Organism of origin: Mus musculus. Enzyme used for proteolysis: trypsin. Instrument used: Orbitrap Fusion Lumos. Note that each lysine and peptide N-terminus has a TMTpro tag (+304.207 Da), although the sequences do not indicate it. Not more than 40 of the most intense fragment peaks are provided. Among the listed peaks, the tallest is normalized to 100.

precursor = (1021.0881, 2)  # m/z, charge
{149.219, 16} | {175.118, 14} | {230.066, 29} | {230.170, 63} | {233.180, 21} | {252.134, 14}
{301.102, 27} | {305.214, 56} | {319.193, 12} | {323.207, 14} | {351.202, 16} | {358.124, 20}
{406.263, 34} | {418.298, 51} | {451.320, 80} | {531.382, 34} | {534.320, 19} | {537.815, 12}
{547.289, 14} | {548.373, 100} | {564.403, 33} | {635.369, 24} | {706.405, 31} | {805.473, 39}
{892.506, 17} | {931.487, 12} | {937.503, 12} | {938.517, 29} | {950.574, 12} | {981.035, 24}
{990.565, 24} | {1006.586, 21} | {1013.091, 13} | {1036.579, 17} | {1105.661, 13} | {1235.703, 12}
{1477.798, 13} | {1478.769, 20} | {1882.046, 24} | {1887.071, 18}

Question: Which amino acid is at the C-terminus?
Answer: K (lysine).

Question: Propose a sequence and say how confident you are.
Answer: TQTAVSIVEEDLK, almost certain, 99%

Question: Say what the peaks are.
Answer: 451.320 = y1 +K; 564.403 = y2 +L; 1036.579 = y6; 406.263 = b1 +T; 534.320 = b2 +Q; 635.369 = b3 +T; 706.405 = b4 +A; 805.473 = b5 +V; 892.506 = b6 +S; 305.214 = intact tag

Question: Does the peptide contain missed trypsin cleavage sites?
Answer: Zero missed sites.

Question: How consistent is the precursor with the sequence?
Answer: Theoretical m/z = 1021.0873, thus error = +0.8 ppm.

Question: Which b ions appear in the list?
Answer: b1, b2, b3, b4, b5 and b6.

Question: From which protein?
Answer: Transport and Golgi organization protein 1 homolog (Mia3, Q8BI84), residues 1487 to 1499.